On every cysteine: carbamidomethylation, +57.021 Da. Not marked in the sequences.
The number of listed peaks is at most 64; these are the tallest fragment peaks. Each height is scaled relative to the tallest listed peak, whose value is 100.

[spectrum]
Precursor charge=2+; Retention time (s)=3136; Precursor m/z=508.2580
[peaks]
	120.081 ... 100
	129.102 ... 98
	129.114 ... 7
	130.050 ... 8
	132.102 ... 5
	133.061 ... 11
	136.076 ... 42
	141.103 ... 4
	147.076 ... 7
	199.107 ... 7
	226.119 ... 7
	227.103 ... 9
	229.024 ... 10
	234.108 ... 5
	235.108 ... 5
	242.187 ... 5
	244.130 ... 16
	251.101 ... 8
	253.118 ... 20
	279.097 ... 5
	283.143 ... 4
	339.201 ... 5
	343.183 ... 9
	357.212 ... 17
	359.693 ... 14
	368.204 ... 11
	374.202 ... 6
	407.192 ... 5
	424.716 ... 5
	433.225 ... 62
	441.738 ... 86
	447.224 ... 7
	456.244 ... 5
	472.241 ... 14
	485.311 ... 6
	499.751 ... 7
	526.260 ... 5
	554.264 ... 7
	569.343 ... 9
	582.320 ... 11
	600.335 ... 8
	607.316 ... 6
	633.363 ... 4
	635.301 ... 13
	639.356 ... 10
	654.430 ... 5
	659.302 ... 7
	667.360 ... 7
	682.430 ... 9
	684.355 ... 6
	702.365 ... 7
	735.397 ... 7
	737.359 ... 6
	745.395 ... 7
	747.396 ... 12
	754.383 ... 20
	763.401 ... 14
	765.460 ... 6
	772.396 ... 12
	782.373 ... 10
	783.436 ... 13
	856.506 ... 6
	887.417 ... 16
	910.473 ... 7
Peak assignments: 120.081 = imm F; 136.076 = imm Y; 226.119 = b2-H2O; 227.103 = b2-NH3; 235.108 = y2-H2O; 244.130 = b2; 253.118 = y2; 339.201 = b3-H2O; 357.212 = b3; 407.192 = internal KDY; 447.224 = b7-NH3++; 472.241 = internal DLKD; 485.311 = b4; 499.751 = prec-NH3++; 554.264 = internal KDYF; 582.320 = b5-H2O; 600.335 = b5; 659.302 = y5; 745.395 = b6-H2O; 754.383 = y6-H2O; 763.401 = b6; 772.396 = y6; 887.417 = y7; 910.473 = b7
Likeliest peptide: KDLKDYFS, probability 0.99
Modifications: none
Chemical formula: C47H70N10O15
Monoisotopic mass: 1014.5022 Da
Bond coverage: 7 of 7
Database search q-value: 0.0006
Taxon: Homo sapiens
Precursor neutral mass: 1014.501 Da

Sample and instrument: The sample was sourced from Homo sapiens. The sample: material: frontal cortex; clinical group: Alzheimer's disease. Proteins were digested with Lys-N. MS instrument: Orbitrap Eclipse | fragmentation: HCD.